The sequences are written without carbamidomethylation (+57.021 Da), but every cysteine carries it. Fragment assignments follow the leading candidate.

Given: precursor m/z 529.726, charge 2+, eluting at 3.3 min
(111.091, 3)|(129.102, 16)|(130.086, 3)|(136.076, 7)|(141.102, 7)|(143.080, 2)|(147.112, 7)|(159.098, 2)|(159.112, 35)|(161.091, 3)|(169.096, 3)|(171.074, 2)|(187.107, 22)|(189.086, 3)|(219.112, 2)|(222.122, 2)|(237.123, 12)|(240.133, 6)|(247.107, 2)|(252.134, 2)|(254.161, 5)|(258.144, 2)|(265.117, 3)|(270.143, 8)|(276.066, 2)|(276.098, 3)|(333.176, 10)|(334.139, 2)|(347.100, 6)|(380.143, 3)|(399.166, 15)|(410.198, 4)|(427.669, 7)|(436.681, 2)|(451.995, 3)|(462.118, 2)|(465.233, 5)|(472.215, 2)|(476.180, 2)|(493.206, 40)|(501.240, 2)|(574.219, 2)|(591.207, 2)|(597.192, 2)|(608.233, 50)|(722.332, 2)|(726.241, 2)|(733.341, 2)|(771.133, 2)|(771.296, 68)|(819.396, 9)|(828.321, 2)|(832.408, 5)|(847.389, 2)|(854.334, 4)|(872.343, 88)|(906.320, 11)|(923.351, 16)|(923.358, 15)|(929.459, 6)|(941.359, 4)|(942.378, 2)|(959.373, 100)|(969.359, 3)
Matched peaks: 147.112 y1 +K; 333.176 y3 +GE; 493.206 y4 +C; 247.107 y4(2+); 608.233 y5 +D; 771.296 y6 +Y; 872.343 y7 +T; 959.373 y8 +S; 187.107 b2 +VS; 129.102 y1-H2O; 130.086 y1-NH3; 258.144 y2-H2O; 476.180 y4-NH3; 591.207 y5-NH3; 854.334 y7-H2O; 427.669 y7-H2O(2+); 941.359 y8-H2O; 169.096 b2-H2O; 270.143 b3-H2O; 159.112 a2; 161.091 int(ST-CO); 171.074 int(ST-H2O); 189.086 int(ST); 237.123 int(TY-CO); 265.117 int(TY); 276.066 int(DC); 347.100 int(CGE); 380.143 int(TYD); 136.076 immonium Y
Possible peptides:
1. VSTYDCGEK	99%
PTMs: only the fixed ones | Molecular formula: C43H67N11O18S | Calculated monoisotopic mass: 1057.4386 Da | Explained intensity: 77% | Backbone bonds with an ion: 7 of 8 | Observed mass: 1057.437 Da | Residues whose order the peaks leave open: G7-E8

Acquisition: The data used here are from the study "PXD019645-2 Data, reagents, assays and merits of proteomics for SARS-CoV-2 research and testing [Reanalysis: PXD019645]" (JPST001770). Proteins were subjected to digestion with trypsin. Spectra were acquired on Orbitrap Fusion Lumos.